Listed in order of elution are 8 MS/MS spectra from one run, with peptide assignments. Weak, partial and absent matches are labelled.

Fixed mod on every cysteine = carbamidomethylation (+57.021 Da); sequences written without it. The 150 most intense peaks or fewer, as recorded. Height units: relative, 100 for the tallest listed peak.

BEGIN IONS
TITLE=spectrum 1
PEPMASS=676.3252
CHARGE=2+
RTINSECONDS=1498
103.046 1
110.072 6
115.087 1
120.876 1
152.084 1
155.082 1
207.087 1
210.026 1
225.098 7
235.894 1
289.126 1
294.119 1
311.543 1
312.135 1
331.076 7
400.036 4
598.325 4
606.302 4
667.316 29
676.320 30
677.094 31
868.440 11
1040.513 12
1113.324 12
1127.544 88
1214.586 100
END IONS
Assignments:
imm(H)	110.072
b2-H2O	207.087
b2	225.098
b3-H2O	294.119
b3	312.135
y5	606.302
prec-H2O^2	667.316
prec^2	676.320
y7	868.440
y9	1040.513
y10	1127.544
y11	1214.586
Ranked matches:
1. HSSTAYVVMSNR (prob. 90%)
PTMs: none | Chemical formula: C56H90N18O19S | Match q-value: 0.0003 | Measured neutral mass: 1350.636 Da | Order taken from the database: T4-A5, Y6-V7, V8-R12

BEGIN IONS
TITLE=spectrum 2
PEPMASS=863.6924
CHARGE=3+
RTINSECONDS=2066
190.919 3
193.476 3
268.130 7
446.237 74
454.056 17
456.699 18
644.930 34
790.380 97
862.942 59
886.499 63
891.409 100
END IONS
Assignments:
y4	446.237
y7	790.380
y8	891.409
Ranked matches:
1. M[Oxidation]HSLGGTCDFDGTATMTTQDPSSR (prob. 40%)
2. MHSLGGTCDFDGTATM[Oxidation]TTQDPSSR (prob. 20%)
The fragments leave the site open.
Measured neutral mass: 2588.055 Da

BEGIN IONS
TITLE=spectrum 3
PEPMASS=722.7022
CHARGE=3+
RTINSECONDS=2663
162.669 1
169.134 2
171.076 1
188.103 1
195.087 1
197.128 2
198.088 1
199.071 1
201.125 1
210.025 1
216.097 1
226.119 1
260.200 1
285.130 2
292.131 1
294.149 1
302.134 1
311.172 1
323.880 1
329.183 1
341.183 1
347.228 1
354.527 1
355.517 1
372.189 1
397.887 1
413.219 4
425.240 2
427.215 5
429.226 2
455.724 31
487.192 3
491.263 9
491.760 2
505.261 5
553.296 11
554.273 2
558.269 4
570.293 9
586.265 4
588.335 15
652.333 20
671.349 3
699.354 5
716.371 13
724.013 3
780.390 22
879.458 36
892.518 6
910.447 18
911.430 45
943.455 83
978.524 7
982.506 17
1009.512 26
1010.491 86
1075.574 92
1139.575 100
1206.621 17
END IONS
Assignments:
VP-CO internal	169.134
a2	188.103
HG internal	195.087
VP internal	197.128
b2-H2O	198.088
b2-NH3	199.071
y4-NH3^2	201.125
b2	216.097
y2	260.200
YQ internal	292.131
b3-H2O	311.172
b3	329.183
y3	347.228
b4-NH3	425.240
b7-H2O^2	427.215
b8-H2O^2	455.724
EYHG internal	487.192
b9-H2O^2	505.261
b5-H2O	553.296
y10^2	570.293
y6-CH4SO	588.335
y6	652.333
y7	780.390
y8-CH4SO	879.458
b16^2	910.447
b8-NH3	911.430
y8	943.455
y9-CH4SO	978.524
b9-H2O	1009.512
b18^2	1010.491
y10-CH4SO	1075.574
y10	1139.575
b11-NH3	1206.621
Ranked matches:
1. QSLLEYHGVPVYQSM[Oxidation]ASLK (prob. 90%)
PTMs: oxidation on M15 | Chemical formula: C97H152N24O30S | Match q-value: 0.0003 | Measured neutral mass: 2165.085 Da | Order taken from the database: Q1-S2, L4-V9, P10-V11, S14-A16

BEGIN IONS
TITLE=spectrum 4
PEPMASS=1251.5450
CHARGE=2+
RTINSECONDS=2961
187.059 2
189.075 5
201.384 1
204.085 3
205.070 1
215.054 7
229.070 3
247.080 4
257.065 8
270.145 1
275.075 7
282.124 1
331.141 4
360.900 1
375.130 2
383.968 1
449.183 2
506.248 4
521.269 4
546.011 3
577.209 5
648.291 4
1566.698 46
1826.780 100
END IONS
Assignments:
b3	331.141
y4	521.269
b5	577.209
y14	1566.698
y16	1826.780
Ranked matches:
1. CGIMDVPYPLSTSDNCGNPNYK (prob. 60%)
Measured neutral mass: 2501.075 Da

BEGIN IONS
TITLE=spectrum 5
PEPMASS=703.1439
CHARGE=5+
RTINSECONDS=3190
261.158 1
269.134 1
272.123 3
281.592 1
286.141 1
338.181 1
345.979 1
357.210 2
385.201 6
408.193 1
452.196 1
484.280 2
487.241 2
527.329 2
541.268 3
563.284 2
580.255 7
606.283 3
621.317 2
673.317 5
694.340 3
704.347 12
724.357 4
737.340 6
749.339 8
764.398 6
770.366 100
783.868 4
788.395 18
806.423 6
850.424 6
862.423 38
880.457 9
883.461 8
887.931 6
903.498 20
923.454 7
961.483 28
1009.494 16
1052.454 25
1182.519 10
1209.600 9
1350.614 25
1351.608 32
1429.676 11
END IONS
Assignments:
PPPC internal	452.196
y5-NH3	541.268
PPPCQ internal	580.255
y6	673.317
y7	770.366
y14^2	788.395
y8	883.461
b8	1052.454
b11	1351.608
Ranked matches:
1. KYPWTCTDIEGITSGVQPPPCQLLPDQGPEK (prob. 60%)
Measured neutral mass: 3510.683 Da

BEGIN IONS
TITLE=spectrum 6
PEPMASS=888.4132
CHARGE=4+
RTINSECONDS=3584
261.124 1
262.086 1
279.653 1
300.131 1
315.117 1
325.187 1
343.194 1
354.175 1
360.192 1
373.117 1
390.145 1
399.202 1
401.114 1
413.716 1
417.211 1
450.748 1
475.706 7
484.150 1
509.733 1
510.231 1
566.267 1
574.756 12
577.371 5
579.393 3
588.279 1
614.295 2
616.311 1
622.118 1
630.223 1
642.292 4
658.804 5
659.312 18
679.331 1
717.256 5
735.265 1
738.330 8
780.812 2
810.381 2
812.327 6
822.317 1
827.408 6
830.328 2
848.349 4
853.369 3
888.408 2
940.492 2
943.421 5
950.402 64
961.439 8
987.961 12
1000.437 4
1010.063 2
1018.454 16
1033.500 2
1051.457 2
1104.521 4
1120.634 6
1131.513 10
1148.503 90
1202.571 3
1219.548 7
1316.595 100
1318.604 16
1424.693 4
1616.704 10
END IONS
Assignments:
PY internal	261.124
CT internal	262.086
GGNA internal	300.131
NAPA internal	354.175
PYV internal	360.192
PDC internal	373.117
CTQ internal	390.145
b3-H2O	401.114
PYVG internal	417.211
y8^2	475.706
y10^2	574.756
PYVGGN internal	588.279
b5-H2O	630.223
y12^2	658.804
b6-H2O	717.256
b6	735.265
y6	738.330
b7-H2O	830.328
b7	848.349
y7	853.369
b8-H2O	943.421
y8	950.402
b8	961.439
y19^2	987.961
b9-H2O	1000.437
b9	1018.454
y9	1051.457
b10	1131.513
y10	1148.503
b11	1202.571
y11	1219.548
y12	1316.595
Ranked matches:
1. EECTQSLIGLATCLPYVGGNAPAPTPDCCTGLK (prob. 90%)
PTMs: only the fixed ones | Chemical formula: C149H240N40O52S4 | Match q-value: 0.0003 | Measured neutral mass: 3549.624 Da | Order taken from the database: E1-S6, T12-L14, P15-A21, C28-K33

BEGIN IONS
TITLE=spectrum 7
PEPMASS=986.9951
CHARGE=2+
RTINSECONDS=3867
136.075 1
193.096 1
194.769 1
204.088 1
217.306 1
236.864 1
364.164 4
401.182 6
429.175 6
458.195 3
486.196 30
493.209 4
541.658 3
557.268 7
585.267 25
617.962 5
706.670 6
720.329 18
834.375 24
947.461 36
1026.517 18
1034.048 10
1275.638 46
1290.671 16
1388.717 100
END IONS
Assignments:
imm(Y)	136.075
y3	364.164
a4	401.182
b4	429.175
b5	486.196
y4	493.209
a6	557.268
b6	585.267
y7	720.329
y8	834.375
y9	947.461
b10	1026.517
y12	1275.638
y13	1388.717
Ranked matches:
1. [Gln->pyro-Glu]-QPGYGVITNIINGGIECGK (prob. 99%)
PTMs: cyclisation to pyroglutamate on the N-terminus | Chemical formula: C86H137N23O28S | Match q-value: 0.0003 | Measured neutral mass: 1971.976 Da | Order taken from the database: Q1-Y4, T8-I10, G13-I15, C17-K19

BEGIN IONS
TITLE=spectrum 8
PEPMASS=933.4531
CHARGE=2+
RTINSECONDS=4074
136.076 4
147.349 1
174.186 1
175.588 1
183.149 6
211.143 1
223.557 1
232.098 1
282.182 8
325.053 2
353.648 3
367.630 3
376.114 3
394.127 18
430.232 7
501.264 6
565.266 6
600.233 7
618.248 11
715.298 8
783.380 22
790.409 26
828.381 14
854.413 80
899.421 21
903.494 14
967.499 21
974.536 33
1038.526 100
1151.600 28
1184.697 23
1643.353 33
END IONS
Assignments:
imm(Y)	136.076
PI-CO internal	183.149
PI internal	211.143
PIA internal	282.182
YDD internal	394.127
y4-CH4SO	430.232
y5	565.266
b5-H2O	600.233
b5	618.248
b6	715.298
y7	783.380
y8-CH4SO	790.409
b7	828.381
y8	854.413
b8	899.421
y9-CH4SO	903.494
y9	967.499
y10-CH4SO	974.536
y10	1038.526
y11	1151.600
Ranked matches:
1. [Gln->pyro-Glu]-QLYDDPIAIAAFAAM[Oxidation]EK (prob. 90%)
PTMs: cyclisation to pyroglutamate on the N-terminus and oxidation on M15 | Chemical formula: C85H128N18O27S | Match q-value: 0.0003 | Measured neutral mass: 1864.892 Da | Order taken from the database: Q1-D5, A11-F12, A13-K17

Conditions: Cleaved with trypsin. MS instrument: Q Exactive.